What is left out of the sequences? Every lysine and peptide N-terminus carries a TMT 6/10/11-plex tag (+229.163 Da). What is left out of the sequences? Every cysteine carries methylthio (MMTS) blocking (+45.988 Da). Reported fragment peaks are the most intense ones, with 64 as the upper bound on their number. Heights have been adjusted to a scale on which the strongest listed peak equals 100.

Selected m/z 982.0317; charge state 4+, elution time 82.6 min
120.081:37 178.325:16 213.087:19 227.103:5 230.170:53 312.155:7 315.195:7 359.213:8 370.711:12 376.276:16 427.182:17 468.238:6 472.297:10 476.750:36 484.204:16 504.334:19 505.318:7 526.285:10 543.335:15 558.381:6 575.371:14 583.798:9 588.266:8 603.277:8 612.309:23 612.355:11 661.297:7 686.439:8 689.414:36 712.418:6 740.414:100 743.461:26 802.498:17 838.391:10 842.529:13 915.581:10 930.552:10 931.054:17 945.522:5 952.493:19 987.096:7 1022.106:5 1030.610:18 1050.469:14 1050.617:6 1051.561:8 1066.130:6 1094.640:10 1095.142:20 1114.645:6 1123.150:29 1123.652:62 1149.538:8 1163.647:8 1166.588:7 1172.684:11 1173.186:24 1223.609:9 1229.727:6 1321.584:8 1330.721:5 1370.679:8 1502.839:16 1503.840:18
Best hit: ELAS(ph)QPDVDGFLVGGASLKPEFVDIINAKQ
Reliability: very strong
Mods: phosphorylation on S4 | Molecular formula: C166[13C]12H286N38[15N]3O55P | Calculated monoisotopic mass: 3924.0894 Da | Mass error: +2.1 ppm | Backbone bonds with an ion: 20 of 29 | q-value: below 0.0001 | Protein match: Triosephosphate isomerase (Tpi1, P17751) | Location: 220-249 | Species: Mus musculus | Observed mass: 3924.098 Da | Residues whose order the peaks leave open: S4-Q5, P6-D7, D9-G10, F11-L12, A16-S17, P20-V23, K29-Q30
Ion assignments:
504.33 y2
575.37 y3
689.41 y4
802.50 y5
915.58 y6
1030.61 y7
1502.84 y11
930.55 y12 2+
987.10 y13 2+
1066.13 y15 2+
1094.64 y16 2+
1123.15 y17 2+
1172.68 y18 2+
359.21 b1
472.30 b2
543.34 b3
838.39 b5
1050.47 b7
1149.54 b8
1321.58 b10
1022.11 y14-NH3 2+
1114.65 y17-NH3 2+
612.36 b4-H3PO4
740.41 b5-H3PO4
952.49 b7-H3PO4
1051.56 b8-H3PO4
1166.59 b9-H3PO4
1223.61 b10-H3PO4
1370.68 b11-H3PO4
213.09 int PD
227.10 int PE
312.16 int PDV
427.18 int PDVD
484.20 int PDVDG
558.38 int SLK
588.27 int PEFVD
120.08 imm. F
230.17 whole tag
931.05 y12 2+ 13C
1095.14 y16 2+ 13C
1123.65 y17 2+ 13C
1173.19 y18 2+ 13C
1503.84 y11 13C

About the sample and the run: Organism of origin: Mus musculus. Tissue proteins extracted, trypsin digested, TMT 10-plex labeled and pooled; acetyl-lysine immunoaffinity enrichment, then TiO2 phosphopeptide enrichment of flow-through; 2D nanoLC-MS/MS on Dionex UltiMate 3000 with Orbitrap Fusion Lumos, MS2 quantification. Sample conditions: strain: C57BL/6J; material: quadriceps muscle; extract: TiO2 phosphopeptide enrichment (acetyl-lysine flow-through); sex: male; mixed groups: young, aged, aged + Corylin, pooled reference. Digestion was done with trypsin. MS used: Orbitrap Fusion Lumos.